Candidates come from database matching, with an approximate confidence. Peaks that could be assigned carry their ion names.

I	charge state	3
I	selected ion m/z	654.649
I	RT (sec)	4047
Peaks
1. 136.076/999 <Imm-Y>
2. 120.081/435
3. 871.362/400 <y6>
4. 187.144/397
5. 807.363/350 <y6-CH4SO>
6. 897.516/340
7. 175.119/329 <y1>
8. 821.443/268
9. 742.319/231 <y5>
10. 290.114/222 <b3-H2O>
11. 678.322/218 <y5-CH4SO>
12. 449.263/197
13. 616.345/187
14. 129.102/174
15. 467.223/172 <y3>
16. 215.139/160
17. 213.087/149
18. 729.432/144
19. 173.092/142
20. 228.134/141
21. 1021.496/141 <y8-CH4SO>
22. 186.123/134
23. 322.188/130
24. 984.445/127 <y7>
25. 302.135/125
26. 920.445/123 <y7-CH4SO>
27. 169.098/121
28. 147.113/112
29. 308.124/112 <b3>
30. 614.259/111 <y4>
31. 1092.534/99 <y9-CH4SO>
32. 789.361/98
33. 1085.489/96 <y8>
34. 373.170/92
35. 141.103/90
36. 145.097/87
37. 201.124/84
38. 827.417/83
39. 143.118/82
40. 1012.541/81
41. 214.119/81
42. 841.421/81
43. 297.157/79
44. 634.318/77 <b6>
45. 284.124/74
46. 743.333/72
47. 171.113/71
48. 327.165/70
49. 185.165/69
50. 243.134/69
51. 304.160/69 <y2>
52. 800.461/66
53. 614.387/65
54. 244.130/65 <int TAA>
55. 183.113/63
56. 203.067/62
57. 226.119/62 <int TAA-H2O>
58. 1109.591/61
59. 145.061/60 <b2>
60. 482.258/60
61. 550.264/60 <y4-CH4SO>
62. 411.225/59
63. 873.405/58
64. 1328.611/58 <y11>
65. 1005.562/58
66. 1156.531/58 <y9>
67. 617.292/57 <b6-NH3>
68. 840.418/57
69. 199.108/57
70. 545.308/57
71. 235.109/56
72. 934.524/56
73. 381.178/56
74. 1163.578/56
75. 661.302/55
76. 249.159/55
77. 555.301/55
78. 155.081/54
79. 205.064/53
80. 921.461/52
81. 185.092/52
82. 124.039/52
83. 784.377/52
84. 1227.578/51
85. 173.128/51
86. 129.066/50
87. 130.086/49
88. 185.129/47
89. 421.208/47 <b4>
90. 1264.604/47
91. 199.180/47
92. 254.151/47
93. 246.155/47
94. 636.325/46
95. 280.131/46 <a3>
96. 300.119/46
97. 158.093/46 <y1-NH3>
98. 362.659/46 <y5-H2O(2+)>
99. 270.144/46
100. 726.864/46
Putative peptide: GSYLNVTAATIEQM(ox)YER 0.99
PTMs: oxidation on M14; Chemical formula: C84H132N22O30S; Intensity explained: 40%; Precursor neutral mass: 1960.925 Da

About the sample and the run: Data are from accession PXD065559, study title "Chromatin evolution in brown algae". Recorded for this sample: organism: Undaria pinnatifida; medium: Provasoli enriched seawater; extract: acid-extracted histones, in-gel trypsin digest; method: Orbitrap Astral, data-dependent acquisition. The proteins were cleaved with trypsin. Fragmentation was carried out by HCD.